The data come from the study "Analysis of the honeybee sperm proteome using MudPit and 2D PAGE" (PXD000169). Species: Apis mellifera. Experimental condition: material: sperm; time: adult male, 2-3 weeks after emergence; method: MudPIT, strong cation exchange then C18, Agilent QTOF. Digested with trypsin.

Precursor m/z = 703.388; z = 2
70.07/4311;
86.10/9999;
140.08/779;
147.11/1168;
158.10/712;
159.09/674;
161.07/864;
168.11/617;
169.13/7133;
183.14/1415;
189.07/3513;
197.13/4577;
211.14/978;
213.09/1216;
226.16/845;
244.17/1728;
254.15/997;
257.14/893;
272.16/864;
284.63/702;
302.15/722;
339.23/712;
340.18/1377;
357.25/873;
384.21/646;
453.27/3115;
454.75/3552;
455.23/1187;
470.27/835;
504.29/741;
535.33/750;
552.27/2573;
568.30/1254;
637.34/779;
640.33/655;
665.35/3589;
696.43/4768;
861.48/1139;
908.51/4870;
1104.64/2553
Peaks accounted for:
147.11	y1 +K
244.17	y2 +P
357.25	y3 +I
696.43	y6 +PIE
908.51	y8 +PD
454.75	y8 2+
504.29	y9 2+ +V
1104.64	y10 +P
189.07	b2 +MG
302.15	b3 +I
226.16	y2-H2O
161.07	a2
169.13	internal PV-CO
197.13	internal PV
211.14	internal IP
213.09	internal PD
453.27	internal PIEI
552.27	internal PDPIE
665.35	internal PDPIEI
70.07	immonium P
86.10	immonium L/I
First choice: MGIPVPDPIEIPK
P(correct): 99%
PTMs: none
Elemental formula: C65H108N14O18S
Calculated monoisotopic mass: 1404.7687 Da
Cleavages seen: 8 of 12
Protein: EF-hand domain-containing family member C2 (412641, A0A7M7R7W9)
Residues: 176-188
Organism: Apis mellifera
Measured neutral mass: 1404.761 Da
Order taken from the database: M1-G2, P6-D7, P8-E10